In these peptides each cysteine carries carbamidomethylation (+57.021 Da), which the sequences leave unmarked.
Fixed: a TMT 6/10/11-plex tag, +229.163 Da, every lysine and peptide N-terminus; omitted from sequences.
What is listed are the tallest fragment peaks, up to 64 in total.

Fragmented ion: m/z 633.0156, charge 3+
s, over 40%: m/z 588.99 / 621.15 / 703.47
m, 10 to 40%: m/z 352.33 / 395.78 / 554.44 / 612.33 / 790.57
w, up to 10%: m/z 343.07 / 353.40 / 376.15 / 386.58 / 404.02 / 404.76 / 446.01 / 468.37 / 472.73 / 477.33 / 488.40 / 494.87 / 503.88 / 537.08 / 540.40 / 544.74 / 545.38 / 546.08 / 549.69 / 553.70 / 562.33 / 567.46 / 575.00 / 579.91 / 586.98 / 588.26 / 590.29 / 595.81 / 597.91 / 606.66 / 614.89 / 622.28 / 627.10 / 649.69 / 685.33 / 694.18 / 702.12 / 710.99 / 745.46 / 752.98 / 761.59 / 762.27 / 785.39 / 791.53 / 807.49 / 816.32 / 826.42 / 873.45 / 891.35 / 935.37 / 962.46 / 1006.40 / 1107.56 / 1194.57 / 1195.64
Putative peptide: EAYTLQATSPETK
Assignment confidence: 99%
Other possibilities: none close
Modifications: only the fixed ones; Precursor error: +0.2 ppm; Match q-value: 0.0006; Taxon: Mus musculus; Measured neutral mass: 1896.025 Da; Residues whose order the peaks leave open: E1-T4, P10-E11
Annotated peaks: 352.33 y4^2 | 376.15 y1 | 395.78 y5^2 | 468.37 b6^2 | 477.33 y2 | 503.88 b7^2 | 554.44 b8^2 | 588.26 y3-H2O | 588.99 b9-H2O^2 | 597.91 b9^2 | 627.10 precursor-H2O^3 | 694.18 b4 | 703.47 y4 | 710.99 b11^2 | 790.57 y5 | 791.53 y5 M+1 | 807.49 b5 | 891.35 y6 | 962.46 y7 | 1107.56 b8 | 1194.57 b9 | 1195.64 b9 M+1

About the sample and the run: The study covers Homo sapiens and Mus musculus. The sample: material: sorted blood reticulocytes; method: TMT multiplexed, SPS-MS3 with FAIMS; fraction: BPRP fraction 12. Digestion enzyme: trypsin. The peptide ions were fragmented by CID. Fragments were measured at unit resolution, so match them within 0.5 m/z.